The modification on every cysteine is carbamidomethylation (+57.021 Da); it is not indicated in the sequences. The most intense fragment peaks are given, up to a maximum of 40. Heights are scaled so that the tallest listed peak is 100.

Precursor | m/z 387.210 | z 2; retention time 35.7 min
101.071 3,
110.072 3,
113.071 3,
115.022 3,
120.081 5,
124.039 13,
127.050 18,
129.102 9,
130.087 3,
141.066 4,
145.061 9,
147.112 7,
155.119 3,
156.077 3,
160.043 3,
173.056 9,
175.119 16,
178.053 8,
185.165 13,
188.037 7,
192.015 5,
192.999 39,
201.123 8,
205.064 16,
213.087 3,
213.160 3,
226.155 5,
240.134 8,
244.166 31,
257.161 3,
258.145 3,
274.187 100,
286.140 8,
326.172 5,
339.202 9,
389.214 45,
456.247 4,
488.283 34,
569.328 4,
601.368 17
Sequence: GDLVDVR [99%]
Modifications: none
Theoretical neutral mass: 772.4079 Da
Explained intensity: 53%
Matched peaks: y2 (274.19), y3 (389.21), y4 (488.28), y5 (601.37), y1 (175.12), int. LV-CO (185.17), a2 (145.06), b2 (173.06), b3 (286.14), y2-NH3 (257.16), int. LV (213.16), a3 (258.15)

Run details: Digested with trypsin. Fragment spectra were generated by HCD and measured on Q Exactive.